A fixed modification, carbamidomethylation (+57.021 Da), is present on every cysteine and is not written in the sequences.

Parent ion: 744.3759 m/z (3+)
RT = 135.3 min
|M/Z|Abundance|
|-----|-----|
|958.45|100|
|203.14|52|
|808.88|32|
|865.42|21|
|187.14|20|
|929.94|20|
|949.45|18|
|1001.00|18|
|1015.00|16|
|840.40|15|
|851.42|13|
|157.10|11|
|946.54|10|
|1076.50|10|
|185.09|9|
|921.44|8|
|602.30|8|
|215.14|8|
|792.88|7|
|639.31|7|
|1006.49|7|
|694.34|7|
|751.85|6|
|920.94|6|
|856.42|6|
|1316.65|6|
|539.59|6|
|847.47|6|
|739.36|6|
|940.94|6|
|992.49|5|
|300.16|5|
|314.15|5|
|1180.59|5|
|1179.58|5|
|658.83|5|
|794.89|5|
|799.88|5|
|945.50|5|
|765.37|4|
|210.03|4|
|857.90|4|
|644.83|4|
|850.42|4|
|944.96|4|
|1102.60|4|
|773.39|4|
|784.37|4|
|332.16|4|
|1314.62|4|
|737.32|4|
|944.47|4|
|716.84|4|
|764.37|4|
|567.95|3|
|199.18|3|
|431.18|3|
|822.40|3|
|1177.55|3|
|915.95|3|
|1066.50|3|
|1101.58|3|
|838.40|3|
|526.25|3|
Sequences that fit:
* SPFGGGVHTPELHADNLEGILA, 99%
Modified residues: none
Mass error: +1.8 ppm
Backbone bonds with an ion: 15 of 21
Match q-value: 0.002
Order taken from the database: S1-P2, G4-V7, P10-E11, L21-A22
Identified fragments: {"203.14": "y2", "185.09": "b2", "332.16": "b3", "602.30": "b7", "739.36": "b8", "840.40": "b9", "1066.50": "b11", "1179.58": "b12", "1316.65": "b13", "658.83": "b13++", "694.34": "b14++", "751.85": "b15++", "808.88": "b16++", "865.42": "b17++", "929.94": "b18++", "958.45": "b19++", "1015.00": "b20++", "314.15": "b3-H2O", "822.40": "b9-H2O", "799.88": "b16-H2O++", "856.42": "b17-H2O++", "920.94": "b18-H2O++", "921.44": "b18-NH3++", "949.45": "b19-H2O++", "1006.49": "b20-NH3++", "157.10": "a2", "300.16": "int. LEG", "1180.59": "b12 isotope"}

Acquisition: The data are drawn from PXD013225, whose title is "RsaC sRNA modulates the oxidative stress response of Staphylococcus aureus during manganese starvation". Sample organism: Staphylococcus aureus. Cytoplasmic protein extracts from cells grown 6 h, trypsin digestion, label-free spectral count nanoLC-MS/MS (TripleTOF 5600 or Q Exactive), in triplicate. The sample: material: cytoplasmic proteins; method: label-free nanoLC-MS/MS. Enzyme: trypsin.